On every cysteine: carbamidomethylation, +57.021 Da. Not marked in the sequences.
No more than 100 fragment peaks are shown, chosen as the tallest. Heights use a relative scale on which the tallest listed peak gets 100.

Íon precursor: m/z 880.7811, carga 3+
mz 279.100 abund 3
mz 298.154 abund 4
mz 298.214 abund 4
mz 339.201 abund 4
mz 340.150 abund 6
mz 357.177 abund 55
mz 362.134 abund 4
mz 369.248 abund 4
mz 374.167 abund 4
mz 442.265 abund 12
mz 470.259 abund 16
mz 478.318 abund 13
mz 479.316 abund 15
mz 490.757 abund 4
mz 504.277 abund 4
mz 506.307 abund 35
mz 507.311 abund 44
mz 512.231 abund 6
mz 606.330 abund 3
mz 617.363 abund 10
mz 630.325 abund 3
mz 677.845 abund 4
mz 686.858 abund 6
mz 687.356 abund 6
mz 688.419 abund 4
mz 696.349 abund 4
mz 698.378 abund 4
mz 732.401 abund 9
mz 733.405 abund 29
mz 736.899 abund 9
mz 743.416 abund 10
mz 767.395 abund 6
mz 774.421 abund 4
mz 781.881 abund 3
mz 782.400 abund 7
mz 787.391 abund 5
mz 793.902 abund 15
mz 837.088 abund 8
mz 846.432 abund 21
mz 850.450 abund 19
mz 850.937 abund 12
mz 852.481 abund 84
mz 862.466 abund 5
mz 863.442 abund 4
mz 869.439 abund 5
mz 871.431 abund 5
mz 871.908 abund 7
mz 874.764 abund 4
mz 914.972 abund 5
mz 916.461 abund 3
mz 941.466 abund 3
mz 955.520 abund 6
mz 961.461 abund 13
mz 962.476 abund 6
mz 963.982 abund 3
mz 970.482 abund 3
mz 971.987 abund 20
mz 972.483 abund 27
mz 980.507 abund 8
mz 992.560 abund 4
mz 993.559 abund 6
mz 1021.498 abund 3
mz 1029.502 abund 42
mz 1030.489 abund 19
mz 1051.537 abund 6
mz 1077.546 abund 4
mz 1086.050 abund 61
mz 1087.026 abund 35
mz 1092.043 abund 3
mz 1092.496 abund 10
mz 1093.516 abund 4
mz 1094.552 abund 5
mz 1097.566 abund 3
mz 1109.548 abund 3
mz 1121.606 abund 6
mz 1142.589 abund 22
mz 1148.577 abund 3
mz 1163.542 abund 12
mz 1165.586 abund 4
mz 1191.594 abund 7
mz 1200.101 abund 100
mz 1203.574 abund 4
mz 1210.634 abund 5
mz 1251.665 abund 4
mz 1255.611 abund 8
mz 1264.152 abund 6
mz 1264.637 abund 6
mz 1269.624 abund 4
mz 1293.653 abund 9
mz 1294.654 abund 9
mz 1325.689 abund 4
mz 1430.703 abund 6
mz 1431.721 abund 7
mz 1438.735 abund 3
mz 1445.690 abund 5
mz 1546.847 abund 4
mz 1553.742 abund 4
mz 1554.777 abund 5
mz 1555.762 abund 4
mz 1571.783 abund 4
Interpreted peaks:
ion	m/z
y_4	504.277
y_5	617.363
y_6	732.401
y_8	846.432
y_9	961.461
y_10	1092.496
y_11	1163.542
y_14	1430.703
y_15++	793.902
y_16++	850.450
y_17++	914.972
y_18++	971.987
y_19++	1029.502
y_20++	1086.050
y_21++	1142.589
y_22++	1200.101
b_3	357.177
b_4	470.259
b_6	698.378
b_8	941.466
b_10	1210.634
y_20-NH3++	1077.546
y_22-NH3++	1191.594
y_23-NH3++	1255.611
b_3-NH3	340.150
a_4	442.265
precursor-H2O+++	874.764
y_18++ iso1	972.483
Suggested sequence: IQDILDNEIRPAVAMDGGDITLDR (high)
Modified residues: none | Error: -0.4 ppm | Share of listed intensity explained: 47% | Bond coverage: 16 of 23 | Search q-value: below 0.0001 | From protein: NifU family protein (MXAN_6021, Q1CZL7) | Observed mass: 2639.321 Da

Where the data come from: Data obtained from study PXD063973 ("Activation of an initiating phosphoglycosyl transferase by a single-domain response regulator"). Source species: Myxococcus xanthus DK 1622. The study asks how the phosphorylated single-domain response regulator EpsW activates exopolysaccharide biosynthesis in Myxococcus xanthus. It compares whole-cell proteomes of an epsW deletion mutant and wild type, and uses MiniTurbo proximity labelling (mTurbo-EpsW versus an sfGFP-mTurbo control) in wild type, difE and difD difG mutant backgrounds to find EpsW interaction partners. The sample: strain: DK1622 background; material: cells. Proteins were cut into peptides with trypsin. Fragment spectra were generated by HCD and measured on Orbitrap Exploris 480.